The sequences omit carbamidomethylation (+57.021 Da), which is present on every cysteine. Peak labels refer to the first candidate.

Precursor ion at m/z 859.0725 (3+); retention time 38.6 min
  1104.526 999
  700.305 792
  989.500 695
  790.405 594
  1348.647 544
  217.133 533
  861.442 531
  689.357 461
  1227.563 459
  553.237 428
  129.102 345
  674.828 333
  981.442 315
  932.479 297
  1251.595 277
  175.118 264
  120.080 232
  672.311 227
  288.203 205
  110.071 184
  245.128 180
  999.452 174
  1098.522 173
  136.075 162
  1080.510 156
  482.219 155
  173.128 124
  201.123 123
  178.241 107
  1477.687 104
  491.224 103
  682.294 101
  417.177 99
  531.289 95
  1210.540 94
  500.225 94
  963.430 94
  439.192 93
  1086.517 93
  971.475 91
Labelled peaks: y1 = 175.118; y2 = 288.203; y5 = 531.289; y7 = 689.357; y8 = 790.405; y9 = 861.442; y10 = 932.479; y11 = 989.500; y12 = 1104.526; y13 = 1251.595; y14 = 1348.647; y14^2 = 674.828; y15 = 1477.687; b4 = 439.192; b5 = 553.237; b6 = 700.305; b9 = 999.452; b9^2 = 500.225; b10 = 1098.522; b11 = 1227.563; y12-H2O = 1086.517; b6-H2O = 682.294; b9-H2O = 981.442; b9-H2O^2 = 491.224; b10-H2O = 1080.510; b11-NH3 = 1210.540; b19-H2O^2 = 963.430; a6 = 672.311; int. TV-CO = 173.128; int. TV = 201.123; int. FP-CO = 217.133; int. FP = 245.128; int. PFN(+0.98)G = 417.177; Imm-H = 110.071; Imm-F = 120.080
Best candidate: AETHNFPTTVEPFN(+0.98)GAATGTGGEIR (0.99)
Modified residues: deamidation on N14; Molecular formula: C111H167N31O40; Protein's organism: Prevotella intermedia; Neutral mass: 2574.196 Da; Residues the ladder does not order: A1-H4, P7-T9, G19-T20, G21-E23

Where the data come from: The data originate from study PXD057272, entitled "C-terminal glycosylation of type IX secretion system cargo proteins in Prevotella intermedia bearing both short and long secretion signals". Material from Prevotella intermedia ATCC 25611 = DSM 20706 was analysed. Conditions of this sample: strain: ATCC 25611; medium: brain-heart infusion and tryptic soy broth with hemin, vitamin K and cysteine; time: 24 h growth. Proteolysis: trypsin. MS used: Orbitrap Fusion Lumos.